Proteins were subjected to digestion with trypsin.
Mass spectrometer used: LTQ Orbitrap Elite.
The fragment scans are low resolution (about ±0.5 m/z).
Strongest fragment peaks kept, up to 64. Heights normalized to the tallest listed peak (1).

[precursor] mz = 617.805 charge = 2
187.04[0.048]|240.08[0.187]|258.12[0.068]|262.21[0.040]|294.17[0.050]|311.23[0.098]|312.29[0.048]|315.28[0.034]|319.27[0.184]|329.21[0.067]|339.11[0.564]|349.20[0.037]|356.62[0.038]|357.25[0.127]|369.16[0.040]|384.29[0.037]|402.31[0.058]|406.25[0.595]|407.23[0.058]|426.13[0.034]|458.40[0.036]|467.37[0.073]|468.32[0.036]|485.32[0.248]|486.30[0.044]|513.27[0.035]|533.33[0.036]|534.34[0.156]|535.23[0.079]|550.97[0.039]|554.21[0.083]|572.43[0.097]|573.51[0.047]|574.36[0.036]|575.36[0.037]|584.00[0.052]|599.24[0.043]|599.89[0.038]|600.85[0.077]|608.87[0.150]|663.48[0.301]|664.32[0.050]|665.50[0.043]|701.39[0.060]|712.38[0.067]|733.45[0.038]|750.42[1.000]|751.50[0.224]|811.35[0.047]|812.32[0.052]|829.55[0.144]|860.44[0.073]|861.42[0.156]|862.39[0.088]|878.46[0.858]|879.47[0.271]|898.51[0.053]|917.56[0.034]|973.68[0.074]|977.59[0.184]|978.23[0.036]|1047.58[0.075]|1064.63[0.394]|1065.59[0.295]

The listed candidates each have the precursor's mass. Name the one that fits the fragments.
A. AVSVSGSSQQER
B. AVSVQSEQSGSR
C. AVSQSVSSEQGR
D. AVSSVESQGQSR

AVSVQSEQSGSR, candidate B. Tally of matched b and y ions: 5 for A, 16 for B, 5 for C and 7 for D.

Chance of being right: 0.99
Annotation: 750.42 y7 | 878.46 y8 | 406.25 y4 | 1064.63 y10 | 663.48 y6 | 1065.59 y10 isotope | 879.47 y8 isotope | 485.32 b5 | 751.50 y7 isotope | 240.08 b3-H2O | 977.59 y9 | 319.27 y3 | 534.34 y5 | 861.42 y8-NH3 | 608.87 p-H2O 2+ | 829.55 b8 | 357.25 b4 | 572.43 b6 | 862.39 y8-NH3 isotope | 1047.58 y10-NH3 | 973.68 b10 | 467.37 b5-H2O | 860.44 y8-H2O | 258.12 b3 | 329.21 a4 | 701.39 b7 | 407.23 y4 isotope | 898.51 b9-H2O | 664.32 y6 isotope | 573.51 b6 isotope | 486.30 b5 isotope | 262.21 y2 | 733.45 y7-NH3